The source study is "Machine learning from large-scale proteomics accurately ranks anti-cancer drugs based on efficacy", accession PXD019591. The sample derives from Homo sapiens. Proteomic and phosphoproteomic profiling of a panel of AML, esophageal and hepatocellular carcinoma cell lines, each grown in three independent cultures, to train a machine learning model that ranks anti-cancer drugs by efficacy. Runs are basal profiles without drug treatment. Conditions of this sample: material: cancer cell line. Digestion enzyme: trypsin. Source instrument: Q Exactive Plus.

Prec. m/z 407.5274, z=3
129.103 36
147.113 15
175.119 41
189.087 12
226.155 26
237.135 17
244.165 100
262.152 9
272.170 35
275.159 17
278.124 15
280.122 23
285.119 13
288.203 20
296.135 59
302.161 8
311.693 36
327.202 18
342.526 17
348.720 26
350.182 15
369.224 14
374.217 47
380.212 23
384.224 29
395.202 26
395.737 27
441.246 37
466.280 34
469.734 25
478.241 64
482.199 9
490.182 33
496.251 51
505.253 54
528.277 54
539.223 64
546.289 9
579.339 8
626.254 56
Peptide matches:
1. SAHVTVSGGT[+79.9663]PK, probability 99%
Modified residues: phosphorylation on T10
Calculated mass: 1219.5598 Da
Explained intensity: 55%
Backbone bonds with an ion: 8 of 11
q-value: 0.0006
Protein match: Nucleolar and spindle-associated protein 1 (NUSAP1, Q9BXS6)
Stretches of unproven order: S1-H3, G9-T10
Peaks accounted for:
* 147.11 = y1
* 244.17 = y2
* 482.20 = y4
* 539.22 = y5
* 626.25 = y6
* 296.14 = b3
* 395.20 = b4
* 496.25 = b5
* 129.10 = y1-H2O
* 226.16 = y2-H2O
* 327.20 = y3-H3PO4
* 384.22 = y4-H3PO4
* 441.25 = y5-H3PO4
* 528.28 = y6-H3PO4
* 278.12 = b3-H2O
* 478.24 = b5-H2O
* 237.14 = int(HV)